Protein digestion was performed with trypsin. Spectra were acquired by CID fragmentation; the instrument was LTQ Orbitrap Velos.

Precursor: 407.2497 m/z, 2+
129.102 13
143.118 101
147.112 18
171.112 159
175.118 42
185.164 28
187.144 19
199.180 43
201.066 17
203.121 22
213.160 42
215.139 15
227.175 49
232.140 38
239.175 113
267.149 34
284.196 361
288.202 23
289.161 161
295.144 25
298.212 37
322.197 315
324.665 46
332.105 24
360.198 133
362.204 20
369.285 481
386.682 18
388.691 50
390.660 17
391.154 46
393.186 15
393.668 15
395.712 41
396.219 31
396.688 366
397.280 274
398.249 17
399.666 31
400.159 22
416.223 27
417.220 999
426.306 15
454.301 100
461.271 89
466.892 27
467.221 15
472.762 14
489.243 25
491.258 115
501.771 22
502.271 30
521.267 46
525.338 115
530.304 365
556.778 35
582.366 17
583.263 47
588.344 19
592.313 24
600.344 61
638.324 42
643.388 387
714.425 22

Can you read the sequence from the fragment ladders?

Charge 2+ and m/z 407.2497 put the neutral mass of the precursor at 812.485 Da.

y ions read from the C-terminal end; the starting point is water plus a proton (19.018):
y1 175.118: +156.100 = R
y2 232.140: +57.022 = G
y3 289.161: +57.021 = G
y4 360.198: +71.037 = A
y5 417.220: +57.022 = G
y6 530.304: +113.084 = L/I
y7 643.388: +113.084 = L/I
y8 714.425: +71.037 = A
Interval from the last y ion to the full peptide (MH+): 99.07 = V

Start at 1.007 (a proton) and follow the b series from the N-terminus:
b2 171.112: +170.105 = a gap that fits A + V, or G + L/I (order open)
b3 284.196: +113.084 = L/I
b4 397.280: +113.084 = L/I
b5 454.301: +57.021 = G
b6 525.338: +71.037 = A
b7 582.366: +57.028 = G
Interval from the last b ion to the full peptide (MH+ less H2O): 213.12 = a gap that fits G + R, or N + V (order open)

The matched peptide reads VALIGAGGR and has a calculated mass of 812.487 Da. The ladders do not distinguish L from I.

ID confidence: very strong, 99%
Ion assignments:
mz,ion
175.118,y1
232.140,y2
289.161,y3
360.198,y4
417.220,y5
530.304,y6
643.388,y7
322.197,y7^2
714.425,y8
171.112,b2
284.196,b3
397.280,b4
454.301,b5
525.338,b6
582.366,b7
143.118,a2
369.285,a4
426.306,a5
199.180,int(LI-CO)
227.175,int(LI)
298.212,int(ALI)